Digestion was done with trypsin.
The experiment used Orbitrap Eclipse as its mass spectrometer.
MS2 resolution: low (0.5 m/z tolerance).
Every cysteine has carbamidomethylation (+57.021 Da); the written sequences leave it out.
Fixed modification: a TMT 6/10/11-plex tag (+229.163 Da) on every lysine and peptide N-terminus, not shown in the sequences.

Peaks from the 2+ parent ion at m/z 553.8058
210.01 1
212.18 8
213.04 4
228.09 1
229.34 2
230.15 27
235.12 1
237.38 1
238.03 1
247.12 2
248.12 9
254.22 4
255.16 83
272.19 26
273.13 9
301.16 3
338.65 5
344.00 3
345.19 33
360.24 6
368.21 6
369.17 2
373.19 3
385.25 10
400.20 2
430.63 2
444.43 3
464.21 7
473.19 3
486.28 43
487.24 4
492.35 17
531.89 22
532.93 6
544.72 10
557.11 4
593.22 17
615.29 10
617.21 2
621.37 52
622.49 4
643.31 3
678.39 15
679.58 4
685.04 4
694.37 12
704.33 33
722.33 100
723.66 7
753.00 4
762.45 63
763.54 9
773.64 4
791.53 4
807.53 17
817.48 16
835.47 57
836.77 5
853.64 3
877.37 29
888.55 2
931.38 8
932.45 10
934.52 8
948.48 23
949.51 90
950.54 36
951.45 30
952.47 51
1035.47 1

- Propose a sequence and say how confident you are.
  DFETLPR
Certainty: high, 99%

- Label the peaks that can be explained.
  m/z 272.19: y2
m/z 385.25: y3
m/z 486.28: y4
m/z 615.29: y5
m/z 762.45: y6
m/z 345.19: b1
m/z 492.35: b2
m/z 621.37: b3
m/z 722.33: b4
m/z 835.47: b5
m/z 932.45: b6
m/z 254.22: y2-H2O
m/z 255.16: y2-NH3
m/z 368.21: y3-NH3
m/z 704.33: b4-H2O
m/z 817.48: b5-H2O
m/z 464.21: a2
m/z 593.22: a3
m/z 694.37: a4
m/z 544.72: precursor-H2O(2+)
m/z 487.24: y4 isotope
m/z 622.49: b3 isotope
m/z 763.54: y6 isotope

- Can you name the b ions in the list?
  b1, b2, b3, b4, b5 and b6.

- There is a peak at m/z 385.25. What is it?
  m/z 385.25 corresponds to y3, i.e. the last 3 residues (LPR), charge 1+.